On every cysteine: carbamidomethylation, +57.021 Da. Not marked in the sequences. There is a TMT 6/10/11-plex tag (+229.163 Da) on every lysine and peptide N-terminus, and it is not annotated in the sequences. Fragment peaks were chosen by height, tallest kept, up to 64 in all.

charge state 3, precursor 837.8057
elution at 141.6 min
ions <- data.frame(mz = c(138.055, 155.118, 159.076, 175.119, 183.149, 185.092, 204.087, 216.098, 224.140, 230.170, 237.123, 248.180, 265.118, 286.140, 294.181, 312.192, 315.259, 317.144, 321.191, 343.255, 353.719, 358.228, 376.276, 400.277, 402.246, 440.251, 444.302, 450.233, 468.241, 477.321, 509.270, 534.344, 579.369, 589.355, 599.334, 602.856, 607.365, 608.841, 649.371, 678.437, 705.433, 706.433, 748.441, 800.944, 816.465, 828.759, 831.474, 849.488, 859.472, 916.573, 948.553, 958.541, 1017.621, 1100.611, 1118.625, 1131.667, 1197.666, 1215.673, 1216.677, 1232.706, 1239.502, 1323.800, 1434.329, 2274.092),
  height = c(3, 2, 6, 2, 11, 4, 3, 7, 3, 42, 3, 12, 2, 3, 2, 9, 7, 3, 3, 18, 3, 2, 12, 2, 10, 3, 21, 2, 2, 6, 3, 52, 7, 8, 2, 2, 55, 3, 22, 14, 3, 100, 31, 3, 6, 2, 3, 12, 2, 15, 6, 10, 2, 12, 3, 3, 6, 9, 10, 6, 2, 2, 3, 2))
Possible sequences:
#1 ITYVPITGGTPSM[Oxidation]VTVDGTK, more likely than not, 80%
#2 ITYVPITGGTP[Oxidation]SMVTVDGTK, less likely, 10%
The site of the modification is ambiguous.
From protein: Tenascin (TNC, P24821)
Residues: 1742-1761
Species: Homo sapiens
Precursor neutral mass: 2510.395 Da
Peak assignments under the best match: internal TG = 159.076; internal PS = 185.092; internal TGG = 216.098; tag ion = 230.170; internal TY-28 = 237.123; internal TY = 265.118; internal TPS = 286.140; internal PIT-18 = 294.181; internal PIT = 312.192; a(1) = 315.259; internal TGGT = 317.144; b(1) = 343.255; y(1) = 376.276; b(2) = 444.302; y(2) = 477.321; y(3) = 534.344; a(3) = 579.369; b(3)-18 = 589.355; b(3) = 607.365; y(4) = 649.371; a(4) = 678.437; b(4) = 706.433; y(5) = 748.441; parent-64^3 = 816.465; y(6)-18 = 831.474; y(6) = 849.488; b(6) = 916.573; y(7) = 948.553; b(7) = 1017.621; y(9)-64 = 1118.625; b(9) = 1131.667; y(10)-64 = 1215.673; y(10)-64 isotope = 1216.677; b(10) = 1232.706

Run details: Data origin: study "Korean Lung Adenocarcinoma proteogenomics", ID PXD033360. Sample species: Homo sapiens. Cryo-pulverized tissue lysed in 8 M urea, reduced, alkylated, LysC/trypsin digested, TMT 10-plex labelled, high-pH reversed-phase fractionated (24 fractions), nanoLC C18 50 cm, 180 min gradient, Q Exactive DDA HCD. Sample conditions: material: lung tissue; clinical group: never-smoker lung adenocarcinoma without EGFR or ALK alteration; extract: tryptic peptides, high-pH reversed-phase fraction, global proteome; fraction: 8. Protein digestion was performed with trypsin. Instrument: Q Exactive, HCD.